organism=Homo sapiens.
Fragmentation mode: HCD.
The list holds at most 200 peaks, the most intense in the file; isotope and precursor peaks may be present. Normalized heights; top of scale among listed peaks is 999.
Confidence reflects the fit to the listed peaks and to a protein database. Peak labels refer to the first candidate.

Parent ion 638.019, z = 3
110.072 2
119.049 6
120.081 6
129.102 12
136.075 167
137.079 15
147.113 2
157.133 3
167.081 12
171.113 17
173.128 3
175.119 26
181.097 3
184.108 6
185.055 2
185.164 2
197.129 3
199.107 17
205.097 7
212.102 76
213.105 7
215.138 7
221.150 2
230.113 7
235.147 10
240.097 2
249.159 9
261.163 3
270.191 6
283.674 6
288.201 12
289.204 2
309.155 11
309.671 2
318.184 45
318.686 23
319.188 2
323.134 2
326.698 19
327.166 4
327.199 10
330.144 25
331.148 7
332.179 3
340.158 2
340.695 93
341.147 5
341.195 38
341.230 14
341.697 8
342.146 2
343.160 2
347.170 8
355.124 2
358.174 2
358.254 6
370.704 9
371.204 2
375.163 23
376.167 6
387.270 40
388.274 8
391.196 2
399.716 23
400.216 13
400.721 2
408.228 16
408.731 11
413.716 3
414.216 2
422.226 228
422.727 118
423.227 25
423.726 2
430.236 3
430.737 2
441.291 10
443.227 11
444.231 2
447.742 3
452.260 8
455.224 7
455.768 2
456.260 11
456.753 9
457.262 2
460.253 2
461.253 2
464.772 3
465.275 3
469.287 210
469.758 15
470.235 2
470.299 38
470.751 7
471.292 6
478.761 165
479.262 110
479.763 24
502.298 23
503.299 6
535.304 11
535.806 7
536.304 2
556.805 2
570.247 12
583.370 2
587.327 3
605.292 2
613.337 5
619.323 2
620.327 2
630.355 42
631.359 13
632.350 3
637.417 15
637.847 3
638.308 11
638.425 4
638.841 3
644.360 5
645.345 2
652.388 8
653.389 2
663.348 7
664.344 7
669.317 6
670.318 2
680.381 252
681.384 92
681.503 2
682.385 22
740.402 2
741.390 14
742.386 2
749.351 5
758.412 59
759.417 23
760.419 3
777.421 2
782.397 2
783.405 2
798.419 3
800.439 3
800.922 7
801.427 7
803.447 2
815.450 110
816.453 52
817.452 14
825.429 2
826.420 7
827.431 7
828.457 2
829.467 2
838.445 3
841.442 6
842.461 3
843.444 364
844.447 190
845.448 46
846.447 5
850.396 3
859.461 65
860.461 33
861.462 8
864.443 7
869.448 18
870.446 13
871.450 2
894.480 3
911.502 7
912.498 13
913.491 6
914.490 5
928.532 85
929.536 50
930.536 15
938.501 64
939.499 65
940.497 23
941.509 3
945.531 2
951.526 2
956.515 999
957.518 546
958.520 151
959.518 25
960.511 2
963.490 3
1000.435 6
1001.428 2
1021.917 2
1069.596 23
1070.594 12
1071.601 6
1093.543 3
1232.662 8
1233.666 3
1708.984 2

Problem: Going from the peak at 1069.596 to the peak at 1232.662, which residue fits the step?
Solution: A gap of 163.066 fits tyrosine (Y), residue mass 163.063.

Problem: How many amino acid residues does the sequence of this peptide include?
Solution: Number of residues: 16.

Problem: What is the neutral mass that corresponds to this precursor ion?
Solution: It comes to 1911.035 Da, via (m/z − 1.00728) × 3.

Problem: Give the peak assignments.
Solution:
  175.119 y(1)
  288.201 y(2)
  387.270 y(3)
  502.298 y(4)
  630.355 y(5)
  758.412 y(6)
  859.461 y(7)
  430.236 y(7)++
  1069.596 y(9)
  535.304 y(9)++
  1232.662 y(10)
  270.191 b(2)
  341.230 b(3)
  469.287 b(4)
  235.147 b(4)++
  283.674 b(5)++
  680.381 b(6)
  340.695 b(6)++
  843.444 b(7)
  422.226 b(7)++
  740.402 y(6)-H2O
  741.390 y(6)-NH3
  370.704 y(6)-H2O++
  841.442 y(7)-H2O
  938.501 y(8)-H2O
  452.260 b(4)-NH3
  332.179 b(6)-NH3++
  825.429 b(7)-H2O
  826.420 b(7)-NH3
  413.716 b(7)-NH3++
  939.499 b(8)-NH3
  469.758 b(8)-H2O++
  441.291 a(4)
  652.388 a(6)
  815.450 a(7)
  956.515 parent++
  171.113 PT-CO internal
  181.097 PT-H2O internal
  184.108 PN-CO internal
  199.107 PT internal
  212.102 PN internal
  230.113 TQ internal
  309.155 PTQ-H2O internal
  327.166 PTQ internal
  340.158 QPN internal
  343.160 QDV internal
  375.163 PNY internal
  391.196 NYI internal
  455.224 PTQQ internal
  570.247 PTQQD internal
  669.317 PTQQDV internal
  136.075 immonium Y
  137.079 immonium Y M+1
  213.105 PN internal M+1
  289.204 y(2) M+1
  341.195 b(6)++ M+1
  341.697 b(6)++ M+2
  371.204 y(6)-H2O++ M+1
  376.167 PNY internal M+1
  388.274 y(3) M+1
  414.216 b(7)-NH3++ M+1
  422.727 b(7)++ M+1
  423.227 b(7)++ M+2
  423.726 b(7)++ M+3
  430.737 y(7)++ M+1
  503.299 y(4) M+1
  535.806 y(9)++ M+1
  536.304 y(9)++ M+2
  631.359 y(5) M+1
  653.389 a(6) M+1
  670.318 PTQQDV internal M+1
  681.384 b(6) M+1
  682.385 b(6) M+2
  759.417 y(6) M+1
  760.419 y(6) M+2
  816.453 a(7) M+1
  817.452 a(7) M+2
  827.431 b(7)-NH3 M+1
  844.447 b(7) M+1
  845.448 b(7) M+2
  846.447 b(7) M+3
  860.461 y(7) M+1
  861.462 y(7) M+2
  940.497 b(8)-NH3 M+1
  1070.594 y(9) M+1
  1071.601 y(9) M+2
  1233.666 y(10) M+1

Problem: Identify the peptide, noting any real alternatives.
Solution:
  RIAQPNYIPTQQDVLR, confident

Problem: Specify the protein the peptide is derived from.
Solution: Guanine nucleotide-binding protein G(i) subunit alpha-1 (GNAI1, P63096), residues 161 to 176.